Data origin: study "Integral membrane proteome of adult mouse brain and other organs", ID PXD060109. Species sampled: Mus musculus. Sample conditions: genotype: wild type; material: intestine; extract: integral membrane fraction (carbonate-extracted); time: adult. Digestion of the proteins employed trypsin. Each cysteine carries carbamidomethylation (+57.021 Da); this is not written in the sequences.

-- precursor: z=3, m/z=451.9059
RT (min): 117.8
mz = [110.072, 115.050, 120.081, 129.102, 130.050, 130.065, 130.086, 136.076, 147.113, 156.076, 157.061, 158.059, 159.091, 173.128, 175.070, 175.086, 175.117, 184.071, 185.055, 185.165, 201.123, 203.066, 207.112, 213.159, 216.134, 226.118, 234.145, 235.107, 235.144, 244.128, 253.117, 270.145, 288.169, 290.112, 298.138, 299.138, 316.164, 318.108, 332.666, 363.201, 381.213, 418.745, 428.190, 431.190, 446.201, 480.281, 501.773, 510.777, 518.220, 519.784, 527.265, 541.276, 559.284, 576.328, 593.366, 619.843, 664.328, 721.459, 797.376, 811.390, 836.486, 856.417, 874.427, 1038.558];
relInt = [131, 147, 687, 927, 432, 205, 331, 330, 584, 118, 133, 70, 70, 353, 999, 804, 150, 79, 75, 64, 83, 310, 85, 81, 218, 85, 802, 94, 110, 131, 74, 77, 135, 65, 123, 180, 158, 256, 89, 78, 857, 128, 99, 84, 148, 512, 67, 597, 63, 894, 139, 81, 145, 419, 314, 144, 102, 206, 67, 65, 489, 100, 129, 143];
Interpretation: DSLW(+15.99)DKLVFSK 0.90
PTMs: oxidation on W4; Molecular formula: C63H96N14O19; Error: -1.3 ppm; Bond coverage: 10 of 10; Organism: Mus musculus; Order taken from the database: none
Ions assigned:
mz,ion
147.113,y1
234.145,y2
381.213,y3
480.281,y4
593.366,y5
721.459,y6
836.486,y7
418.745,y7++
1038.558,y8
519.784,y8++
576.328,y9++
619.843,y10++
203.066,b2
518.220,b4
874.427,b7
129.102,y1-H2O
130.086,y1-NH3
216.134,y2-H2O
363.201,y3-H2O
510.777,y8-H2O++
185.055,b2-H2O
298.138,b3-H2O
856.417,b7-H2O
175.070,a2
173.128,internal SL-CO
185.165,internal LV-CO
201.123,internal SL
207.112,internal FS-CO
213.159,internal LV
235.107,internal FS
244.128,internal DK
288.169,internal LW(+15.99)-CO
290.112,internal W(+15.99)D-CO
316.164,internal LW(+15.99)
318.108,internal W(+15.99)D
431.190,internal LW(+15.99)D
446.201,internal W(+15.99)DK
559.284,internal LW(+15.99)DK
120.081,imm(F)
159.091,imm(W)